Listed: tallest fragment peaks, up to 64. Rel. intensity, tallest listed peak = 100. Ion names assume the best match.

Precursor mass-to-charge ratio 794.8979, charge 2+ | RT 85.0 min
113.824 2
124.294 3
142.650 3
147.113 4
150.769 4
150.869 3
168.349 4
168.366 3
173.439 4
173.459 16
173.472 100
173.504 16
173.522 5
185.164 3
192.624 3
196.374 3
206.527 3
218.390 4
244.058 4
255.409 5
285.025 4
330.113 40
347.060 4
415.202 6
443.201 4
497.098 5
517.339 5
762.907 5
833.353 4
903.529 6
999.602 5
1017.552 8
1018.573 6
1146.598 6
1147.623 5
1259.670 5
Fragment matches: 147.113 [y(1)], 330.113 [b(3)], 415.202 [a(4)], 443.201 [b(4)], 517.339 [y(4)], 903.529 [y(8)], 1017.552 [y(9)], 1146.598 [y(10)], 1259.670 [y(11)]
Top hit: [Gln->pyro-Glu]-QAM[Oxidation]LENASDIKLEK (90%)
Modifications: cyclisation to pyroglutamate on the N-terminus and oxidation on M3 | Chemical formula: C67H113N17O25S | Monoisotopic mass: 1587.7814 Da | Bond coverage: 6 of 13 | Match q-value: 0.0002 | Taxon: Homo sapiens | Order not shown by the fragments: Q1-M3, A7-I10, K11-E13

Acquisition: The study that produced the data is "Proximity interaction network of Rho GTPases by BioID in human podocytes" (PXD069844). Derived from Homo sapiens. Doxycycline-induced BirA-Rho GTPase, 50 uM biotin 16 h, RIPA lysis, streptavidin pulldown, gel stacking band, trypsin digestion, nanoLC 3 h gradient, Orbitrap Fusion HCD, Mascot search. Sample details: material: immortalized podocytes, streptavidin pulldown. Cleaved with trypsin. Spectra from Orbitrap Fusion.